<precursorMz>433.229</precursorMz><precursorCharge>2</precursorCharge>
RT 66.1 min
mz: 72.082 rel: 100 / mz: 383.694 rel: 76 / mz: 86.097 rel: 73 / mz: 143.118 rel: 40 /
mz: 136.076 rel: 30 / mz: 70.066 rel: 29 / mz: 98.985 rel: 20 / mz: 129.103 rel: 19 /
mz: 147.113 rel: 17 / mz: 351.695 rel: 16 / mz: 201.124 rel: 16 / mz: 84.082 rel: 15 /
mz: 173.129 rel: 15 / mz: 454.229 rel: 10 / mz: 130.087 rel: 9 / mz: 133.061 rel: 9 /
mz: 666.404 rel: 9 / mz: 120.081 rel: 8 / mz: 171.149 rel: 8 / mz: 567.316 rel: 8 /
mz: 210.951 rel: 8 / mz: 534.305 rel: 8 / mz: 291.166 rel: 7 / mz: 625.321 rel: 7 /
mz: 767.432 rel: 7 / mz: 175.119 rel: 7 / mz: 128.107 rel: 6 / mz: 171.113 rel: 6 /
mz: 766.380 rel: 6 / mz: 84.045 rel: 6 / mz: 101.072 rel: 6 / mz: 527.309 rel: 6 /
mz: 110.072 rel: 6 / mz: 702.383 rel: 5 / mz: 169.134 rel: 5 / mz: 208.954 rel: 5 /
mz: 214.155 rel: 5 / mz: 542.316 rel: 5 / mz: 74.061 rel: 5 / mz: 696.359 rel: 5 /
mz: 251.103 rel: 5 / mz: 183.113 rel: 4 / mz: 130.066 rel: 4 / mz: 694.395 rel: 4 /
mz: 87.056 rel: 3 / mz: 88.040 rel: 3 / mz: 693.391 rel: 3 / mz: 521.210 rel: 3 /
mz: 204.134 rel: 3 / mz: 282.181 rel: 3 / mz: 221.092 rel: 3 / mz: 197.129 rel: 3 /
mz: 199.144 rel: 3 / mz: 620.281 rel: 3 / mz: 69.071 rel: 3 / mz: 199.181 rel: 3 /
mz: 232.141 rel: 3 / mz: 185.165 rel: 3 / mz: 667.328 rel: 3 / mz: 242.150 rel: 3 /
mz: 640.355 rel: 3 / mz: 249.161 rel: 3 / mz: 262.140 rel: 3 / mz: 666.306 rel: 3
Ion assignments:
ion	m/z
imm. P	70.07
imm. V	72.08
imm. E-H2O	84.05
imm. K-NH3	84.08
imm. F	120.08
y1-H2O	129.10
y1-NH3	130.09
y1	147.11
a2	169.13
b2	197.13
y6-CH4SO++	351.70
y6++	383.69
int(PM(ox)EF)	521.21
b5	620.28
y6-CH4SO	702.38
y6	766.38
Proposed peptides:
1. VPM(ox)EFVK | probable
Modifications: oxidation on M3; Intensity explained: 44%; Cleavages seen: 4 of 6; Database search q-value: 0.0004; Protein: Ribosome biogenesis protein BMS1 (BMS1, Q08965); Location: 796-802; Species: Saccharomyces cerevisiae; Precursor neutral mass: 864.443 Da
Likely co-fragmented peptide: VTVLYSGK (2+, m/z 433.75): b2 201.12, y2 204.13, y3 291.17, y4 454.23, y5 567.32, y7 767.43

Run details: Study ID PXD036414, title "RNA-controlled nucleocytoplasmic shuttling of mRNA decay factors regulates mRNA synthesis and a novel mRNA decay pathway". The sample comes from Saccharomyces cerevisiae. The sample: treatment: anti-FLAG pull-down (bait Xrn1-FLAG); extract: SDS-PAGE in-gel tryptic digest. Proteolysis was carried out with trypsin. The spectra come from Q Exactive, and fragmentation was by HCD.